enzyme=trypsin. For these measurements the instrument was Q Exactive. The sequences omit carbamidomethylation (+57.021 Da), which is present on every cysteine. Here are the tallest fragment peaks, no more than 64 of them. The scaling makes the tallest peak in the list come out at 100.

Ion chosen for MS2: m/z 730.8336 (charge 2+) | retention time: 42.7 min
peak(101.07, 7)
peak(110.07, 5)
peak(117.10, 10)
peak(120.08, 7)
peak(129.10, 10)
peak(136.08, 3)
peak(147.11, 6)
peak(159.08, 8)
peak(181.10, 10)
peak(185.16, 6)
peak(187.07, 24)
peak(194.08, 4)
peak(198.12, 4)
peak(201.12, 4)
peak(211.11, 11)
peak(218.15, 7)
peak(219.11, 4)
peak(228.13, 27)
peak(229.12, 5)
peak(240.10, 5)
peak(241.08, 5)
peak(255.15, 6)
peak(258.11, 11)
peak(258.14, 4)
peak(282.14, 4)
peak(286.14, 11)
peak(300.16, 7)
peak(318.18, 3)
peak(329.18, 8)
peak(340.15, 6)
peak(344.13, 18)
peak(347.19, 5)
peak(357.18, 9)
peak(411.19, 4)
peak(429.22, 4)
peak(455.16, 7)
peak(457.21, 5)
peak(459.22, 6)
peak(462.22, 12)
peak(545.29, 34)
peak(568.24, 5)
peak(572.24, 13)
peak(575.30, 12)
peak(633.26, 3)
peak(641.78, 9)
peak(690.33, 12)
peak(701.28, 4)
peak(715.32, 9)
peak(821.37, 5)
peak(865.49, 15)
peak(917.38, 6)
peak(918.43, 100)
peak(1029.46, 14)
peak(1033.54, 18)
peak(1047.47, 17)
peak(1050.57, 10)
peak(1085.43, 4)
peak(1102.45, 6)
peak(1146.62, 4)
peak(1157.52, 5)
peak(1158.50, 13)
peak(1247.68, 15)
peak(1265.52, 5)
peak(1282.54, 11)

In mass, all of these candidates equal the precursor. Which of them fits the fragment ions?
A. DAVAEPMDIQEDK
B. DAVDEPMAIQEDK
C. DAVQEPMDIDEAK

C, i.e. DAVQEPMDIDEAK. Ion matches (b and y): 4 for A, 3 for B and 12 for C.

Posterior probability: 0.99
Assigned peaks:
- 147.11: y(1) +K
- 218.15: y(2) +A
- 347.19: y(3) +E
- 462.22: y(4) +D
- 575.30: y(5) +I
- 690.33: y(6) +D
- 821.37: y(7) +M
- 411.19: y(7)++
- 918.43: y(8) +P
- 1047.47: y(9) +E
- 187.07: b(2) +DA
- 286.14: b(3) +V
- 129.10: y(1)-H2O
- 201.12: y(2)-NH3
- 329.18: y(3)-H2O
- 1029.46: y(9)-H2O
- 1157.52: y(10)-H2O
- 1158.50: y(10)-NH3
- 159.08: a(2)
- 258.14: a(3)
- 228.13: internal-VQ
- 229.12: internal-DI
- 240.10: internal-QE-H2O
- 258.11: internal-QE
- 344.13: internal-PMD
- 357.18: internal-VQE
- 457.21: internal-PMDI
- 572.24: internal-PMDID
- 701.28: internal-PMDIDE
- 101.07: Q immonium